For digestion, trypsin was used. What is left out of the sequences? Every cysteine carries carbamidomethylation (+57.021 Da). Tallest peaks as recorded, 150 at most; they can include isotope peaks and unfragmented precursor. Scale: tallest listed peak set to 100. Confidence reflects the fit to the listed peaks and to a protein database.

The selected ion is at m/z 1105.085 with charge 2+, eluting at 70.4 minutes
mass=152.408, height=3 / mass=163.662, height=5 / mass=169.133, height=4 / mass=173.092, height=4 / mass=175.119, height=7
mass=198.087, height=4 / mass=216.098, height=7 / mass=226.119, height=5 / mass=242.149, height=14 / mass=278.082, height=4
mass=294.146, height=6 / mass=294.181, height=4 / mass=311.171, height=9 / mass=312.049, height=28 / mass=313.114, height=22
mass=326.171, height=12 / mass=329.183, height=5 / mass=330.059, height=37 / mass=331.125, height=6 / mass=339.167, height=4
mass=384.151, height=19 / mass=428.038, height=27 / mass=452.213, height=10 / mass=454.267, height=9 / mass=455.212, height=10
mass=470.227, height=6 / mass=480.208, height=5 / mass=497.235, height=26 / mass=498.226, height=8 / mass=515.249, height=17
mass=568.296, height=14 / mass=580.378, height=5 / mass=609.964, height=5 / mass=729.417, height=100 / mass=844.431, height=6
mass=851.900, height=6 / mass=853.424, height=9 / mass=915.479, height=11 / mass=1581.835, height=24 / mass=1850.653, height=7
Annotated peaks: 311.171 is internal-NTL-H2O, 313.114 is internal-DNT-H2O, 326.171 is internal-PLD, 329.183 is internal-NTL, 331.125 is internal-DNT, 454.267 is internal-PVSAV, 455.212 is internal-PLDE, 497.235 is b5-H2O, 498.226 is b5-NH3, 515.249 is b5, 568.296 is internal-PLDEL, 729.417 is y7, 844.431 is y8, 915.479 is y9, 1581.835 is y15
Suggested sequence: IADNTLPLDELVADPVSAVEK, probability 90%
Matched intensity: 54%
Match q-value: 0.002